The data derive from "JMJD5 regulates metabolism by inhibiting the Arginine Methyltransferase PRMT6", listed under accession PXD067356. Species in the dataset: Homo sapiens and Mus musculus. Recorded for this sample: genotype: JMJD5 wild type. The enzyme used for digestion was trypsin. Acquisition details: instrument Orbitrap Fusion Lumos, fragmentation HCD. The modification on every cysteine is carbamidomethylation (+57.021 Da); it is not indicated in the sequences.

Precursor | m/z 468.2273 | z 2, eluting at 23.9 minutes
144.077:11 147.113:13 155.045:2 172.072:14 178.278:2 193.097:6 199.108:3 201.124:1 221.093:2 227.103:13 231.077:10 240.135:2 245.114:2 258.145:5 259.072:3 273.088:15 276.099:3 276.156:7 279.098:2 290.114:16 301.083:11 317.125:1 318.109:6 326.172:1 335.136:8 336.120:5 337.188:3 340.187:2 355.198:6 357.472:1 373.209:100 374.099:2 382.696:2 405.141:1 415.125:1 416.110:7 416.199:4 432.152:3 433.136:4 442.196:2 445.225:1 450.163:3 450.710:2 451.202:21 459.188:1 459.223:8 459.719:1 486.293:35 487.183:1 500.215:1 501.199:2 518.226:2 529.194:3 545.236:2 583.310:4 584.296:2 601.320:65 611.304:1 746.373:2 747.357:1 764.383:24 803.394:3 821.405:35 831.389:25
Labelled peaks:
147.11 → y(1)
276.16 → y(2)
373.21 → y(3)
486.29 → y(4)
601.32 → y(5)
764.38 → y(6)
382.70 → y(6)^2
821.41 → y(7)
172.07 → b(2)
335.14 → b(3)
450.16 → b(4)
258.15 → y(2)-H2O
355.20 → y(3)-H2O
583.31 → y(5)-H2O
584.30 → y(5)-NH3
746.37 → y(6)-H2O
747.36 → y(6)-NH3
803.39 → y(7)-H2O
155.05 → b(2)-NH3
317.13 → b(3)-H2O
318.11 → b(3)-NH3
432.15 → b(4)-H2O
433.14 → b(4)-NH3
545.24 → b(5)-H2O
144.08 → a(2)
459.22 → parent-H2O^2
459.72 → parent-NH3^2
193.10 → internal-GY-CO
199.11 → internal-PE-CO
221.09 → internal-GY
227.10 → internal-PE
279.10 → internal-YD
326.17 → internal-DLP
336.12 → internal-GYD
340.19 → internal-LPE
What it could be: {"NGYDLPEK": "secure"}
Mods: none | Error: +0.5 ppm | Cleavages seen: 7 of 7 | Precursor neutral mass: 934.440 Da